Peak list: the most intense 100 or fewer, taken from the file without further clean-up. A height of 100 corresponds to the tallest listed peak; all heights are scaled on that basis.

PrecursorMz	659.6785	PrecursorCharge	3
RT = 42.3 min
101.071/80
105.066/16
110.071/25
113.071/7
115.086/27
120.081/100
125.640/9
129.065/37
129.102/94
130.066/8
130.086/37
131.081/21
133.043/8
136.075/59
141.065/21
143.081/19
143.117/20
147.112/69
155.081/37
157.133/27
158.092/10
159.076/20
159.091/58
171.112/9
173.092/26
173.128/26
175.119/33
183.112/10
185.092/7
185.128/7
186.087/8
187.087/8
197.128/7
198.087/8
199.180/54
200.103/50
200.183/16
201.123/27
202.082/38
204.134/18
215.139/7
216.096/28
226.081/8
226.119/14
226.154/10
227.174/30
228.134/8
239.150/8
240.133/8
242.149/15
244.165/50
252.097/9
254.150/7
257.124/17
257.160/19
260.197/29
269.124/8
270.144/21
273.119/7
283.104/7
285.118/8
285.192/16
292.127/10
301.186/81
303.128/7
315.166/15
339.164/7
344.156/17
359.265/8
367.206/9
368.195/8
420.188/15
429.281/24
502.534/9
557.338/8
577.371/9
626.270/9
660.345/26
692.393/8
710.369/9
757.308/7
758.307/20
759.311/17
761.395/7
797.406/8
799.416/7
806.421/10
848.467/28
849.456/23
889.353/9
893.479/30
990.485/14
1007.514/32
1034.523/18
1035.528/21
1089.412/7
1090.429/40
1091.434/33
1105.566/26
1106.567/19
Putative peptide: (+57.02)-ASQGISSALAWYQQKPGK - likely
Observed mass: 1976.014 Da
Ion assignments:
101.071,a1
129.065,b1
129.102,y1-H2O
130.086,y1-NH3
136.075,Y immonium
147.112,y1
159.091,W immonium
198.087,b2-H2O
204.134,y2
216.096,b2
273.119,internal-SQG
301.186,y3
344.156,b3
420.188,internal-YQQ
429.281,y4
557.338,y5
848.467,y7
1105.566,y9
1106.567,y9 M+1

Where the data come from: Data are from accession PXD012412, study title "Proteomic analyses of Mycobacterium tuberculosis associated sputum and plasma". Species in the dataset: Mycobacterium tuberculosis and Homo sapiens. Experimental condition: extract: FASP tryptic digest. The peptides come from proteins digested with trypsin. MS instrument: Q Exactive | fragmentation: HCD.